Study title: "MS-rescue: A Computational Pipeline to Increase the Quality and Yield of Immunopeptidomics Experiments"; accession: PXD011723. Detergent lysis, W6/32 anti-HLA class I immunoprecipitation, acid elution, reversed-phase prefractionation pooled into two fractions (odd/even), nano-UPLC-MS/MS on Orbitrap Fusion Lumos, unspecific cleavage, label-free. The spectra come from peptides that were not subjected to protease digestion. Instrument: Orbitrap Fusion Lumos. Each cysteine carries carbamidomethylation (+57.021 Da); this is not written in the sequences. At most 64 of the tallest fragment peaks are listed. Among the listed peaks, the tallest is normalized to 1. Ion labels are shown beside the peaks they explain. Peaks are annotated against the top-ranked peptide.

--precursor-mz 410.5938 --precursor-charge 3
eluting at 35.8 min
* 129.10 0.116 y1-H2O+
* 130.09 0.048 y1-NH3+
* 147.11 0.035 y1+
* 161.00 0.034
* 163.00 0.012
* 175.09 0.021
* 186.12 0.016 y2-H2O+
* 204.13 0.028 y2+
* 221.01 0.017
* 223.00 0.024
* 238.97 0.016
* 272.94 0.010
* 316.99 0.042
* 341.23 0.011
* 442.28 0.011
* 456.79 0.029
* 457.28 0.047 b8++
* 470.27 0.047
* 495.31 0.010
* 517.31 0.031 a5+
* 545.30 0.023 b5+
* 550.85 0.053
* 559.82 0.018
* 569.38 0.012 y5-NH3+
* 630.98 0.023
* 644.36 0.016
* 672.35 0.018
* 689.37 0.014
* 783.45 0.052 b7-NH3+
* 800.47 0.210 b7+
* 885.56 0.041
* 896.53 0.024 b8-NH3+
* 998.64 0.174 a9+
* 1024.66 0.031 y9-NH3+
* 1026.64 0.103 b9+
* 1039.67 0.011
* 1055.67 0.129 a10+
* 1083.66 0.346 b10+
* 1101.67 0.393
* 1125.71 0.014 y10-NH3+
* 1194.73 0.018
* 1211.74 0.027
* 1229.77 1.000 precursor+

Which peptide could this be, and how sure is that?
* STRSIVRIIGK (very strong)

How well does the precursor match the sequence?
With a calculated m/z of 410.5945, the error comes to -1.6 ppm.

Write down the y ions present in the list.
y1 and y2.